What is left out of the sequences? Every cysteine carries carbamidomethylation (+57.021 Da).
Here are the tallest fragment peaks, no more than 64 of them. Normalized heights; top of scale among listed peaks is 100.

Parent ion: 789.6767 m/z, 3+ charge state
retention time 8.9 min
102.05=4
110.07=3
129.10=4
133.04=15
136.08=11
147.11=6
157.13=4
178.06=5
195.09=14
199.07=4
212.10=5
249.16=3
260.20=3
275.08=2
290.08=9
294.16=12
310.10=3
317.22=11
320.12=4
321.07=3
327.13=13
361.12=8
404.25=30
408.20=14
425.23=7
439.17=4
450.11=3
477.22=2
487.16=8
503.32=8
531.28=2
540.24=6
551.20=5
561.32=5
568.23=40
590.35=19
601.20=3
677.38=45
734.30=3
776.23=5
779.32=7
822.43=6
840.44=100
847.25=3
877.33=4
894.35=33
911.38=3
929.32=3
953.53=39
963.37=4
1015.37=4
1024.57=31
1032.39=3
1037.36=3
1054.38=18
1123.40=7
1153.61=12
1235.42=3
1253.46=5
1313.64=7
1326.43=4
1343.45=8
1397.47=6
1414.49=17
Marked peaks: y1 +K at 147.11, y2 +L at 260.20, y3 +G at 317.22, y4 +S at 404.25, y5 +V at 503.32, y6 +S at 590.35, y7 +S at 677.38, y8 +Y at 840.44, y9 +I at 953.53, y10 +A at 1024.57, y11 +E at 1153.61, y12 +C at 1313.64, b2 +GH at 195.09, b3 +V at 294.16, b4 +N at 408.20, b5 +C at 568.23, b7 +PN at 779.32, b8 +D at 894.35, b9 +C at 1054.38, b11 +CE at 1343.45, b12 +A at 1414.49, y1-H2O at 129.10, y8-H2O at 822.43, b5-NH3 at 551.20, b8-NH3 at 877.33, b8-NH3++ at 439.17, b9-NH3 at 1037.36, b11-NH3 at 1326.43, b12-NH3 at 1397.47, a5 at 540.24, internal PN at 212.10, internal NC at 275.08, internal CE at 290.08, internal CC at 321.07, internal PND at 327.13, internal CEA at 361.12, internal CCE at 450.11, internal CPND at 487.16, internal PNDCCE at 776.23, imm. E at 102.05, imm. H at 110.07, imm. C(cam) at 133.04, imm. Y at 136.08
Leading candidate: GHVNCPNDCCEAIYSSVSGLK
Confidence: firm
Chemical formula: C96H151N29O35S3 | Calculated mass: 2366.0090 Da | Precursor error: -0.3 ppm | Intensity explained: 89% | Bonds covered: 18 of 20 | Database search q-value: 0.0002 | Neutral mass: 2366.008 Da

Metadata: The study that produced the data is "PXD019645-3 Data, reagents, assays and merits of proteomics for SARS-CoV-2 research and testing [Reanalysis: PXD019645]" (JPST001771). Conditions of this sample: material: cells. Digestion was done with trypsin. Data acquired on Orbitrap Fusion Lumos.